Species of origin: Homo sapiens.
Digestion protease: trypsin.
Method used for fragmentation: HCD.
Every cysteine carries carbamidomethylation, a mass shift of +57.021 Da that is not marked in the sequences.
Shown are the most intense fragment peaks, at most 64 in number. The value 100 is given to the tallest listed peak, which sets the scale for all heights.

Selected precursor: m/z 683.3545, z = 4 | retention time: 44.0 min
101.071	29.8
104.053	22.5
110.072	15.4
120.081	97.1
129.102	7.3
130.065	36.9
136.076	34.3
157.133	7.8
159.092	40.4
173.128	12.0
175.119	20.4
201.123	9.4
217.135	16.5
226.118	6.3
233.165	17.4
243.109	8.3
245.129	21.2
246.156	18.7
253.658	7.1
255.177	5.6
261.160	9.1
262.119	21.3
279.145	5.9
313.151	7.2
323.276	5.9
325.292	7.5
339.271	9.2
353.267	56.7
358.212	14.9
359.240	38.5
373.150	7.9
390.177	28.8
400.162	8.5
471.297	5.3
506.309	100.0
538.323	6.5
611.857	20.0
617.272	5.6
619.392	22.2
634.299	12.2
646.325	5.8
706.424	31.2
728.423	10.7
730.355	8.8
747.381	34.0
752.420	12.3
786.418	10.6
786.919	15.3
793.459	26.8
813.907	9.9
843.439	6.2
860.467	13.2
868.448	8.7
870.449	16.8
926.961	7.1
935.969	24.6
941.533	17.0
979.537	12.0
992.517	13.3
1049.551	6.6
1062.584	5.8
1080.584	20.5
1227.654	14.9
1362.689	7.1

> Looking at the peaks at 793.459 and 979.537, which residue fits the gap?
Subtraction gives 186.078, which matches the residue mass of tryptophan (W) (186.079).

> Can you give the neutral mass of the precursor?
2729.389 Da. Working: subtract the proton mass 1.00728 from the m/z, then multiply by 4.

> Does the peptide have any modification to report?
No, none.

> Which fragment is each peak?
175.119 (y_1 +R); 246.156 (y_2 +A); 359.240 (y_3 +L); 506.309 (y_4 +F); 253.658 (y_4++); 619.392 (y_5 +L); 706.424 (y_6 +S); 793.459 (y_7 +S); 979.537 (y_8 +W); 1080.584 (y_9 +T); 1227.654 (y_10 +F); 813.907 (y_13++ +FDH); 870.449 (y_14++ +I); 935.969 (y_15++ +M); 992.517 (y_16++ +I); 262.119 (b_2 +FN); 390.177 (b_3 +Q); 634.299 (b_5 +PF); 747.381 (b_6 +I); 860.467 (b_7 +I); 926.961 (y_15-H2O++); 373.150 (b_3-NH3); 617.272 (b_5-NH3); 730.355 (b_6-NH3); 843.439 (b_7-NH3); 173.128 (SL-CO internal); 201.123 (SL internal); 217.135 (PF-CO internal); 226.118 (QP internal); 233.165 (FI-CO internal); 243.109 (NQ internal); 245.129 (PF internal); 261.160 (FI internal); 358.212 (PFI internal); 400.162 (FDH internal); 471.297 (PFII internal); 101.071 (immonium Q); 104.053 (immonium M); 110.072 (immonium H); 120.081 (immonium F); 159.092 (immonium W)

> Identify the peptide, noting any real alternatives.
1) FNQPFIIMIFDHFTWSSLFLAR - 99%

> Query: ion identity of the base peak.
The ion y_4 accounts for m/z 506.309: the last 4 residues (FLAR), charge 1+.

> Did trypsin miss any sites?
Zero.